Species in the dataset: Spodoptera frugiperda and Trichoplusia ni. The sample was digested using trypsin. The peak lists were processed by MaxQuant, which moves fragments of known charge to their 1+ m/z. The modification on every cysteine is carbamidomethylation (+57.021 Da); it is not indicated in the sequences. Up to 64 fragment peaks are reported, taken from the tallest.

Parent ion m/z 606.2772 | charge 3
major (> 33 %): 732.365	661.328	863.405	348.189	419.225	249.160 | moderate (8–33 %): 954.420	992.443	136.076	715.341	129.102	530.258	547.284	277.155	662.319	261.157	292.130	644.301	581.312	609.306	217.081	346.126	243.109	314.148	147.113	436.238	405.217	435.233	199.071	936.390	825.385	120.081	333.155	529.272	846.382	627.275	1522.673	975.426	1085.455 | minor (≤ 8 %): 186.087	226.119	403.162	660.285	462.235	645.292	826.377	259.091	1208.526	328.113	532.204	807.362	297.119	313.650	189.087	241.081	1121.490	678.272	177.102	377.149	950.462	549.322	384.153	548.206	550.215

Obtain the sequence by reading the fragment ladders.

The precursor is at m/z 606.2772, its charge is 3+, and its neutral mass is 1815.810 Da.

y ions: C-terminus first, starting mass water plus a proton (19.018):
y1 147.113: +128.095 = K
y2 261.157: +114.044 = N
y3 348.189: +87.032 = S
y4 419.225: +71.036 = A
y5 547.284: +128.059 = Q
y6 661.328: +114.044 = N
y7 732.365: +71.037 = A
y8 863.405: +131.040 = M
y9 992.443: +129.038 = E
y10 1121.490: +129.047 = E
y11 1208.526: +87.036 = S
Subtract the last y ion from the whole peptide (MH+): 608.29 = a gap that this step does not resolve

Series: b; read from: N-terminus; start: a proton (1.007):
b2 277.155: +276.148 = a gap (could be L/I + Y, in either order)
b3 405.217: +128.062 = Q
b4 462.235: +57.018 = G
b5 609.306: +147.071 = F
b7 825.385: +216.079 = a gap (could be D + T, or E + S, in either order)
b8 954.420: +129.035 = E
b9 1085.455: +131.035 = M

These steps get as far as {276.148}QGFSEEMANQASNK, leaving the gaps open.

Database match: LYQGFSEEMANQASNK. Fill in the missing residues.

The gap of 276.148 is LY, calculated 276.147.
Its calculated mass is 1815.810 Da, and the precursor gives 1815.810.

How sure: 0.99
Interpreted peaks: F immonium 120.08, y1-H2O 129.10, Y immonium 136.08, y1 147.11, internal-QG 186.09, internal-SE-CO 189.09, internal-SE-H2O 199.07, internal-SE 217.08, internal-EE-H2O 241.08, internal-NQ 243.11, a2 249.16, internal-EE 259.09, y2 261.16, b2 277.16, internal-YQ 292.13, internal-ANQ 314.15, internal-SEE-H2O 328.11, internal-QGF 333.16, internal-SEE 346.13, y3 348.19, b3 405.22, y4 419.23, b4 462.24, y5-H2O 529.27, y5-NH3 530.26, y5 547.28, a5 581.31, b5 609.31, y6-NH3 644.30, y6 661.33, y7-NH3 715.34, y7 732.37, b7-H2O 807.36, b7 825.39, y8-NH3 846.38, y8 863.41, b8 954.42, y9-NH3 975.43, y9 992.44, b9 1085.46, y10 1121.49, y11 1208.53, y14-H2O 1522.67